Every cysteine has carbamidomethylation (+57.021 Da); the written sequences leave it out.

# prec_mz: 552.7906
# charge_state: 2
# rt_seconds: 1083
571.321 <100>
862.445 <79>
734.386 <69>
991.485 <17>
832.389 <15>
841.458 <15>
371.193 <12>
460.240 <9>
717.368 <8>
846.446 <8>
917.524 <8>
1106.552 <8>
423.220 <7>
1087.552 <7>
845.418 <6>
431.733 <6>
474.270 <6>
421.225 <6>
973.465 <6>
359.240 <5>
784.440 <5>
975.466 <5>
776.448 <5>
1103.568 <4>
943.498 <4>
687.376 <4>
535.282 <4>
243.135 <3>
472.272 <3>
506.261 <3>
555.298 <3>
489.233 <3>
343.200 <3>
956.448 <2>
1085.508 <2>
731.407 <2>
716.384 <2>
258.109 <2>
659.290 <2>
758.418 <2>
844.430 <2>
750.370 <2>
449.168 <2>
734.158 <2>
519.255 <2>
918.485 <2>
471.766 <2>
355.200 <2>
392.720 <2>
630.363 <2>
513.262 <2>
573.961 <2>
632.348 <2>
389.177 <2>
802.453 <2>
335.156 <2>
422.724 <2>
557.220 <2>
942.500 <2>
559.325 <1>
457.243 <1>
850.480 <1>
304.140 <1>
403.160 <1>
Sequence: LEQYPDALR (firm)
PTMs: none
Elemental formula: C49H77N13O16
Monoisotopic mass: 1103.5611 Da
Mass error: +5.0 ppm
Share of listed intensity explained: 66%
Bonds covered: 6 of 8
Stretches of unproven order: A7-R9
Matched peaks: [(243.135, "b2"), (258.109, "int(EQ)"), (343.200, "a3"), (359.240, "y3"), (371.193, "b3"), (422.724, "y7-H2O^2"), (431.733, "y7^2"), (457.243, "y4-NH3"), (474.270, "y4"), (571.321, "y5"), (716.384, "y6-H2O"), (717.368, "y6-NH3"), (734.386, "y6"), (844.430, "y7-H2O"), (845.418, "y7-NH3"), (862.445, "y7"), (973.465, "y8-H2O"), (991.485, "y8")]
Probable second peptide in the scan: YTGPDLGGAVR (2+), giving y7 687.376, b9 832.389, y9 841.458, y10 942.500

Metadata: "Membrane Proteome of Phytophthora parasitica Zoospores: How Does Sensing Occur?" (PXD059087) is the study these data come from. Taxon: Phytophthora nicotianae. Experimental condition: material: zoospore flagella membrane fraction; time: zoospore stage; medium: V8 liquid medium, then 2% water agar for 7 days, zoospores released in water; extract: membrane-enriched (Mem-PER), SDS-PAGE gel band in-gel tryptic digest. The sample was digested using trypsin. What were the spectra measured on? timsTOF Pro.